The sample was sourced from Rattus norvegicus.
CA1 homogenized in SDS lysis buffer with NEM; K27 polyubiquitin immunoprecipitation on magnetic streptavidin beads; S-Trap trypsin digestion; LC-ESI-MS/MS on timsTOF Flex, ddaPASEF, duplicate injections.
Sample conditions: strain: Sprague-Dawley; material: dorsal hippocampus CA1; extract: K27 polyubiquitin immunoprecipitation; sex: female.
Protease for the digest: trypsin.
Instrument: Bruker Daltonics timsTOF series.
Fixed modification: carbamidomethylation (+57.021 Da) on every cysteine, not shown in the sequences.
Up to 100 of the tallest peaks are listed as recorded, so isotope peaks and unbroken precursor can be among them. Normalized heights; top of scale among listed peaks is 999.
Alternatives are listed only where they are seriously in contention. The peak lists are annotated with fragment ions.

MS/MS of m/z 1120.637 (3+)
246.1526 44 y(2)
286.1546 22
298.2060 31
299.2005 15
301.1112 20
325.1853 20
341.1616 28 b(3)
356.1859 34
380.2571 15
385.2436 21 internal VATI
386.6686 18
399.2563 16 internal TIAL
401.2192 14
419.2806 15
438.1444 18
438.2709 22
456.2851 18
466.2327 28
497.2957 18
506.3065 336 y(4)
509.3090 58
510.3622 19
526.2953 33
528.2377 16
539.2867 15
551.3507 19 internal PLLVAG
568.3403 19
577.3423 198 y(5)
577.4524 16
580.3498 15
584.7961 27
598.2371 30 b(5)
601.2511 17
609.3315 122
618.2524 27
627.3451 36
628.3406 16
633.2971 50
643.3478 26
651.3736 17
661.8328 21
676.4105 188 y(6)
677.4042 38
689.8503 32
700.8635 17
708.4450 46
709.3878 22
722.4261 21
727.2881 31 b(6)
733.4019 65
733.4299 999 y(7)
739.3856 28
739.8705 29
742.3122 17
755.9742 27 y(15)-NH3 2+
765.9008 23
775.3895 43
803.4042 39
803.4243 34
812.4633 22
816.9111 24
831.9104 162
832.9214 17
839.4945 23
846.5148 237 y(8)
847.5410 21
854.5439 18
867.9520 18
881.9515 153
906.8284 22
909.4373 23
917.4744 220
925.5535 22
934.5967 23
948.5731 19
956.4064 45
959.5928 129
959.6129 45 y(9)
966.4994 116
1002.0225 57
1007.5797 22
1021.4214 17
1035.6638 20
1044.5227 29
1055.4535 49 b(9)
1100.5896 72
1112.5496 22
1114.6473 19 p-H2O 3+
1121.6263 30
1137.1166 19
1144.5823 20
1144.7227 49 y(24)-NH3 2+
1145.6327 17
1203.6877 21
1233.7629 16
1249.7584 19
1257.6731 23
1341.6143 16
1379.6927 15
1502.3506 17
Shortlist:
1) GPWPCENLTPLLVAGGVAVATIALILGVAFLAR (90%)
Mods: only the fixed ones
Monoisotopic mass: 3358.8839 Da
Bonds covered: 11 of 32
From protein: Cell cycle exit and neuronal differentiation protein 1 (Cend1, Q5FVI4)
Protein positions: 115-147
Protein's organism: Rattus norvegicus